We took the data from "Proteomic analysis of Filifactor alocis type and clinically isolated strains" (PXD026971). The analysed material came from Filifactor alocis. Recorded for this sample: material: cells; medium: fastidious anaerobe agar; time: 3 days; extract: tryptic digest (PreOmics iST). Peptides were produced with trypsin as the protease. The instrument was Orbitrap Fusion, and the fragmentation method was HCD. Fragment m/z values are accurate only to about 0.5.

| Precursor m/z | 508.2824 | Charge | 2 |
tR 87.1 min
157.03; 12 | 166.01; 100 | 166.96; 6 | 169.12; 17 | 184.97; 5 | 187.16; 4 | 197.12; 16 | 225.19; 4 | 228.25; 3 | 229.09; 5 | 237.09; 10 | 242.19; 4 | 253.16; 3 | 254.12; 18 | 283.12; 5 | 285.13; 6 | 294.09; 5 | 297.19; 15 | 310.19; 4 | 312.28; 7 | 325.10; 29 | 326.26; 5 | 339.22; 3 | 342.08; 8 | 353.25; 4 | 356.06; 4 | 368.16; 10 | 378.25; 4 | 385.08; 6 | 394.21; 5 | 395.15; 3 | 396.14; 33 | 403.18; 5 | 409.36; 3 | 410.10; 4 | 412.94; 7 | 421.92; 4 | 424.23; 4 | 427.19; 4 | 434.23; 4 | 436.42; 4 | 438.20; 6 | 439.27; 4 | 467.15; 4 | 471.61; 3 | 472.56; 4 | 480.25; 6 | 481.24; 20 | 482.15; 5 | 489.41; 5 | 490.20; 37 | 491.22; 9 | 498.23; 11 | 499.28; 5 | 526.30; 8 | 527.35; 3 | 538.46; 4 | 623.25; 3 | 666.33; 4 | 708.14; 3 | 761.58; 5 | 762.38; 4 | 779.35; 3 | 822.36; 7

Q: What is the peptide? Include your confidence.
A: ALGNGIPVGAF, near certain, 99%

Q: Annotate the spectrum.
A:
m/z 166.01: y1
m/z 237.09: y2
m/z 294.09: y3
m/z 490.20: y5
m/z 242.19: b3
m/z 356.06: b4
m/z 526.30: b6
m/z 623.25: b7
m/z 779.35: b9
m/z 396.14: b5-NH3
m/z 157.03: a2
m/z 498.23: a6
m/z 491.22: y5 iso1
m/z 527.35: b6 iso1

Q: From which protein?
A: Acetylornithine aminotransferase (argD, D6GTY0), residues 258 to 268.

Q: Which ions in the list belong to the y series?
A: y1, y2, y3 and y5.

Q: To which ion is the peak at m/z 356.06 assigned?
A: The ion observed at m/z 356.06 is b4. It represents the first 4 residues (ALGN), charge 1+.